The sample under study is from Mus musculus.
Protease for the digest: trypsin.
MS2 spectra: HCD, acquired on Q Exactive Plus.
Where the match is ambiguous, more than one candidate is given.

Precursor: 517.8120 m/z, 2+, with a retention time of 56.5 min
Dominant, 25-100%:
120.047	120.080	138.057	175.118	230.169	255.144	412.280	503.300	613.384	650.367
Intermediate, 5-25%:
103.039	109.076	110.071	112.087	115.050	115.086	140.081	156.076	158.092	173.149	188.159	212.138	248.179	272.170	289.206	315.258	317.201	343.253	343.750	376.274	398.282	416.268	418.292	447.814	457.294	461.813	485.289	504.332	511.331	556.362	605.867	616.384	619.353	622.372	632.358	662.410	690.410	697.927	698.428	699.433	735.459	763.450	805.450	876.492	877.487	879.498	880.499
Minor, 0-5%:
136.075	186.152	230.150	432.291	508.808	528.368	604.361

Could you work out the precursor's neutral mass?
The calculation (m/z − 1.00728) × 2 returns 1033.609 Da.

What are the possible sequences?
{"(+229.16)-SVSFLPR": "very strong, 98%"}

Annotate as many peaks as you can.
175.118 = y1, 272.170 = y2, 619.353 = y5, 317.201 = b1, 416.268 = b2, 503.300 = b3, 650.367 = b4, 763.450 = b5, 158.092 = y1-NH3, 255.144 = y2-NH3, 485.289 = b3-H2O, 632.358 = b4-H2O, 289.206 = a1, 622.372 = a4, 735.459 = a5, 508.808 = prec-H2O^2, 112.087 = immonium R-NH3, 120.080 = immonium F, 230.169 = cleaved tag

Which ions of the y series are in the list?
y1, y2 and y5.

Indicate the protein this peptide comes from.
Small subunit processome component 20 homolog (Utp20, Q5XG71), residues 1761 to 1767 (shared; other genes: 1).

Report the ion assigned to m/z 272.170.
For m/z 272.170, the assignment is y2: the last 2 residues (PR), charge 1+.